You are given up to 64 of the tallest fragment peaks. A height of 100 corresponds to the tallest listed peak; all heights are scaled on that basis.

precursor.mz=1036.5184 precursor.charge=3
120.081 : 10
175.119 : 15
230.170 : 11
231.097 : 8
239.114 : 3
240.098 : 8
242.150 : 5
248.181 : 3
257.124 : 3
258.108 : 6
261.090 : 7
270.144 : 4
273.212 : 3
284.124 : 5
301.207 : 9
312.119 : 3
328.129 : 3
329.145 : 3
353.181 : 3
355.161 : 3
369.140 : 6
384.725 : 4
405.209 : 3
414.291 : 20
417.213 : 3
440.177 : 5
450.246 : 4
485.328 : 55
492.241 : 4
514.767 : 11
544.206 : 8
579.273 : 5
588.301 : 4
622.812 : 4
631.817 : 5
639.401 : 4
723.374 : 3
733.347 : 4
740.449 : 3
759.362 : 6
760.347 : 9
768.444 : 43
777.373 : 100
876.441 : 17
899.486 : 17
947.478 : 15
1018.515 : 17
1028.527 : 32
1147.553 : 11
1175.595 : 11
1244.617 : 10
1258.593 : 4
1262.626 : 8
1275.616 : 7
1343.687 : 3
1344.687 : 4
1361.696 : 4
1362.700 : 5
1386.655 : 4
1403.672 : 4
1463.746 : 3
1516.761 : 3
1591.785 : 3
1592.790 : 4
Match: [TMT6plex]-AIAPGEMEFSVTELQQEAAVPTSSTER
Estimated confidence: 0.99
Matched intensity: 88%; Bond coverage: 22 of 26; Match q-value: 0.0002; Precursor neutral mass: 3106.533 Da; Order not shown by the fragments: P4-G5, T12-E13, P21-T22, T25-E26
Annotated peaks:
120.08 imm F
175.12 y1
230.17 whole tag
231.10 internal TE
240.10 internal QE-H2O
242.15 internal LQ
257.12 internal QQ
258.11 internal QE
261.09 internal EM
273.21 a1
284.12 internal PGE
301.21 b1
329.15 internal QEA
355.16 internal APGE
405.21 y3
414.29 b2
485.33 b3
492.24 y4
544.21 internal PGEME
579.27 y5
639.40 b5
740.45 a6
759.36 y7-H2O
760.35 y7-NH3
768.44 b6
777.37 y7
876.44 y8
899.49 b7
947.48 y9
1018.52 y10
1028.53 b8
1147.55 y11
1175.60 b9
1244.62 b10-H2O
1258.59 y12-NH3
1262.63 b10
1275.62 y12
1343.69 b11-H2O
1344.69 b11-H2O isotope
1361.70 b11
1362.70 b11 isotope
1386.66 y13-NH3
1403.67 y13
1516.76 y14
1591.79 b13
1592.79 b13 isotope

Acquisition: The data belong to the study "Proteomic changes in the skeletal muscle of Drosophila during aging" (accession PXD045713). Sampled organism(s): Drosophila melanogaster. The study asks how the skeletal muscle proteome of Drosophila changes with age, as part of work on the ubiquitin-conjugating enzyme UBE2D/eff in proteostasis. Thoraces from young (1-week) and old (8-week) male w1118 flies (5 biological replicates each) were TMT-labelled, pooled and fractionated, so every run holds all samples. Sample conditions: run type: fraction series; strain: w1118; material: thorax (skeletal muscle), male; mixed conditions: age 1 week and 8 weeks; fraction: 8. enzyme=trypsin. The mass spectrometer used was Orbitrap Fusion, with HCD as the fragmentation method.